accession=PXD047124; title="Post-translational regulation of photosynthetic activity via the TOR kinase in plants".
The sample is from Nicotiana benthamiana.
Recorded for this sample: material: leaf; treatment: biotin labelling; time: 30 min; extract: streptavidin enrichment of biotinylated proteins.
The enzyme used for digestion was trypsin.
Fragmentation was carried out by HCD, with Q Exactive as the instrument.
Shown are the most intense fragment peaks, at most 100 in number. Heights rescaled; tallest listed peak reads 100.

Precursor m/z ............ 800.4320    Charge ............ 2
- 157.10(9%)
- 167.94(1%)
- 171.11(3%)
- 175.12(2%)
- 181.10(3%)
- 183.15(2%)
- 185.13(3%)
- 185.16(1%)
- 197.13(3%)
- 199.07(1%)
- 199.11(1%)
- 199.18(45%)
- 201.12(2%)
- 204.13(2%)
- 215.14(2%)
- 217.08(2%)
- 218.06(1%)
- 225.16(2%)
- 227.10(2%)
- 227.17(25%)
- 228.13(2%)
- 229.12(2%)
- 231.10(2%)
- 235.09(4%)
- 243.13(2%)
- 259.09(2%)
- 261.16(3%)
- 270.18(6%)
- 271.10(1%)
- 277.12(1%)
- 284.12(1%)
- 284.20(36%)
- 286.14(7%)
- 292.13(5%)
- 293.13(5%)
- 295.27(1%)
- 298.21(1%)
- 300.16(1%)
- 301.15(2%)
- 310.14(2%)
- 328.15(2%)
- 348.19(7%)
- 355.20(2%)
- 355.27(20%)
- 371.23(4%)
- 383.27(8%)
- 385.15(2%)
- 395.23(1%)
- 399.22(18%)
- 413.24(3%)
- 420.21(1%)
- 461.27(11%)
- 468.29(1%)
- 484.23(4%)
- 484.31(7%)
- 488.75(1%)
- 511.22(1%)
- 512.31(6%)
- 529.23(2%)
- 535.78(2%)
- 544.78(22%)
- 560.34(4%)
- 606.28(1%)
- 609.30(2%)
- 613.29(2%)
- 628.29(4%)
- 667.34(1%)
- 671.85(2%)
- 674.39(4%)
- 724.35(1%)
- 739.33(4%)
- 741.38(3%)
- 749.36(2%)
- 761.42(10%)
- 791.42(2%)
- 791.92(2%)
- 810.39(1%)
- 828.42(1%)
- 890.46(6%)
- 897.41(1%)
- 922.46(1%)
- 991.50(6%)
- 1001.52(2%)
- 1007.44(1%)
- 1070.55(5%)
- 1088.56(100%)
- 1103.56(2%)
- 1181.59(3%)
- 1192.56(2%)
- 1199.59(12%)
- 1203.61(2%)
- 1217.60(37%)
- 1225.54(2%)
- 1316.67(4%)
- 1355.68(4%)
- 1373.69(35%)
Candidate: IIGVEPTESNVLSGGK
Assignment confidence: 99%
Mods: none | Intensity explained: 83% | Bonds covered: 13 of 15 | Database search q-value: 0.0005 | Precursor neutral mass: 1598.849 Da
Labelled peaks: 157.10 is internal GV; 171.11 is internal IG; 181.10 is internal PT-H2O; 199.07 is internal ES-H2O; 199.11 is internal PT; 199.18 is a2; 201.12 is internal LS; 204.13 is y2; 217.08 is internal ES; 227.10 is internal EP; 227.17 is b2; 229.12 is internal VE; 231.10 is internal TE; 261.16 is y3; 270.18 is internal IGV; 284.20 is b3; 286.14 is internal GVE; 301.15 is internal SNV; 310.14 is internal EPT-H2O; 328.15 is internal EPT; 348.19 is y4; 355.27 is a4; 383.27 is b4; 399.22 is internal IGVE; 461.27 is y5; 484.31 is a5; 512.31 is b5; 529.23 is internal PTESN; 535.78 is y11-H2O^2; 544.78 is y11^2; 560.34 is y6; 609.30 is y12^2; 628.29 is internal PTESNV; 674.39 is y7; 761.42 is y8; 791.42 is precursor-H2O^2; 791.92 is precursor-NH3^2; 890.46 is y9; 991.50 is y10; 1070.55 is y11-H2O; 1088.56 is y11; 1199.59 is y12-H2O; 1217.60 is y12; 1316.67 is y13; 1355.68 is y14-H2O; 1373.69 is y14